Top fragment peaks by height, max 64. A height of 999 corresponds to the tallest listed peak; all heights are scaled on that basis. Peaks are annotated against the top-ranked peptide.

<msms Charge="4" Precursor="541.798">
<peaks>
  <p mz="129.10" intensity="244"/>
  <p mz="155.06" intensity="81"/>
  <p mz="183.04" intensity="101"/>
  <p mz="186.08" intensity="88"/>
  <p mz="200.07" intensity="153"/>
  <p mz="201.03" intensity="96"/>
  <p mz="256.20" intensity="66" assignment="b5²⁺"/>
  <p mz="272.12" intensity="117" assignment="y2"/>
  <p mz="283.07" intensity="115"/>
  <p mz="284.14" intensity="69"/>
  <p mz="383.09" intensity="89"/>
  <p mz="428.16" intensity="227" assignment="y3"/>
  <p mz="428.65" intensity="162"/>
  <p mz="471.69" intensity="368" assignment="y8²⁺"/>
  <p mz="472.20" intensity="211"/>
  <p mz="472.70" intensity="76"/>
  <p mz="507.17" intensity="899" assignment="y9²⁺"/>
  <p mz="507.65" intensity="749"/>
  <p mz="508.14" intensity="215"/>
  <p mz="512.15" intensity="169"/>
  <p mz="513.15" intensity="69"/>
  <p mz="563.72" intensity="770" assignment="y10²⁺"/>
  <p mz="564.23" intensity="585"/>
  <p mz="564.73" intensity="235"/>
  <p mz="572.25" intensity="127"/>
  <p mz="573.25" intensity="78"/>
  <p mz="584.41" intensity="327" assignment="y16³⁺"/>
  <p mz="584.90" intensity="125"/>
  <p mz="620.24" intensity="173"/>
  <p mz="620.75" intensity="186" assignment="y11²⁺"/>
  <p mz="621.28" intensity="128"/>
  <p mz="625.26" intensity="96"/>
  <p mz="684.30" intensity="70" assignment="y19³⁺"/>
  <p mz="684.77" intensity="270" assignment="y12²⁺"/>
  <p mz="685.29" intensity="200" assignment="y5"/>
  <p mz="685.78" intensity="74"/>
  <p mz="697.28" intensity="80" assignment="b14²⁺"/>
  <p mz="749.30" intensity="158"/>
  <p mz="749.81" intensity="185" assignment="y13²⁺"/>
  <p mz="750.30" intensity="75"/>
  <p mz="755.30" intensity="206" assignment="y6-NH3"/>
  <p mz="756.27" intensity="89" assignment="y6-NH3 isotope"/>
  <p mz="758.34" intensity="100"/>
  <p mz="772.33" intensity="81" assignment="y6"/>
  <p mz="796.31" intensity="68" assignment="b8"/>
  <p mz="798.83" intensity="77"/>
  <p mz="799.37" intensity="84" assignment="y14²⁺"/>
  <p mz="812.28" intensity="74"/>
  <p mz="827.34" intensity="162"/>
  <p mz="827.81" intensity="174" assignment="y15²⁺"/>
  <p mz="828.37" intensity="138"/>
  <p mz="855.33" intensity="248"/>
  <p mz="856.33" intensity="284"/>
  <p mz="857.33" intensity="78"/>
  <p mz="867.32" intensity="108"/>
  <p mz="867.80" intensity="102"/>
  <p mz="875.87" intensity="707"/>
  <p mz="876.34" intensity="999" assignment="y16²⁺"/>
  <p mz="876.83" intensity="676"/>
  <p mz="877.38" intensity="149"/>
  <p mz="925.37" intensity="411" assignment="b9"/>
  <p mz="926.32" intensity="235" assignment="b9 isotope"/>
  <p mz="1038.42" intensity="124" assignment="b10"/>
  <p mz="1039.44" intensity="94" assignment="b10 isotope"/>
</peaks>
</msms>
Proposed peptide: LDGKPGVEEIIAGISQERPR
Match confidence: 99%
Also possible: none
PTMs: none | Monoisotopic mass: 2163.1648 Da | Bonds covered: 14 of 19 | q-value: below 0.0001 | Taxon: Trichodesmium erythraeum | Stretches of unproven order: D2-K4, G13-I14, Q16-E17, P19-R20

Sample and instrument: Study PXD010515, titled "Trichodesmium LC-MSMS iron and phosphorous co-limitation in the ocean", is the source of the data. The origin of the sample is Trichodesmium erythraeum IMS101. Sample conditions: strain: IMS101. enzyme=trypsin. Spectrometer: Orbitrap Fusion. Fragments were measured at unit resolution, so match them within 0.5 m/z.